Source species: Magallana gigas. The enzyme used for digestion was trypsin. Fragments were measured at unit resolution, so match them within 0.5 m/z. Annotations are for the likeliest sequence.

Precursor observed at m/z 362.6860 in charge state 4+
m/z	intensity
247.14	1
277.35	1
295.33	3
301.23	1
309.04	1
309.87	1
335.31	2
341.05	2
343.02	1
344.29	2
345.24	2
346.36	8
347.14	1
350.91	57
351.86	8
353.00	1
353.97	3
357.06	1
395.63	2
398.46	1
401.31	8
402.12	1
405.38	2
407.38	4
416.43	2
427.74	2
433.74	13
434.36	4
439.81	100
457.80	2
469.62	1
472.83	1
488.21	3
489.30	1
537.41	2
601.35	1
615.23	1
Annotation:
| m/z | ion |
|---|---|
| 439.81 | y11^3+ |
| 433.74 | y11-H2O^3+ |
| 401.31 | y10^3+ |
| 488.21 | y4 |
| 416.43 | y7^2+ |
| 341.05 | y3 |
| 489.30 | y4 M+1 |
Peptide: MDKELETIFHGK
Reliability: 0.99
Close rivals: none
Modified residues: none
Formula: C64H102N16O20S
Explained intensity: 52%
Neutral mass: 1446.715 Da